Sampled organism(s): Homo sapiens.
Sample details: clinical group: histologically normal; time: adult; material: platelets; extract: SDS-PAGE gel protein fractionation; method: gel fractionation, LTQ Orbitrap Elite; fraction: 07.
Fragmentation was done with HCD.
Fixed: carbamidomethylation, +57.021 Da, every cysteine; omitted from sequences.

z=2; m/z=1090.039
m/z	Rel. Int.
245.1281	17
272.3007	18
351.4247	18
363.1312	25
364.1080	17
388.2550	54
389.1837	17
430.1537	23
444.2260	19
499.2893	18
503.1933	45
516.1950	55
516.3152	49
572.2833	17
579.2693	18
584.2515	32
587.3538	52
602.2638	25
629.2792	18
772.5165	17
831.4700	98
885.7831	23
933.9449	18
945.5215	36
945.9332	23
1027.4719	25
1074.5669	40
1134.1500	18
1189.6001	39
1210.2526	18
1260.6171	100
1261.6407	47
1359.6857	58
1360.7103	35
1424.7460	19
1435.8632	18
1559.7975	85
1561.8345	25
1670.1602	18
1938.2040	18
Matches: {"GAGTM(+15.99)SVSLVADENPFAQGALK": "90%"}
Modified residues: oxidation on M5
Elemental formula: C93H151N25O33S
Calculated mass: 2178.0627 Da
Matched intensity: 59%
From protein: Gelsolin (GSN, P06396)
Location: 306-327
Observed mass: 2178.063 Da
Order not shown by the fragments: G1-V7, S8-L9, P15-F16, G19-K22
Fragment ions:
245.13	internal PF
388.26	y4
430.15	internal ADEN
444.23	internal PFAQ
499.29	y5-NH3
503.19	b6-H2O
516.32	y5
572.28	internal PFAQGA
587.35	y6
602.26	b7-H2O
831.47	y8
945.52	y9
1074.57	y10
1189.60	y11
1260.62	y12
1359.69	y13
1559.80	y15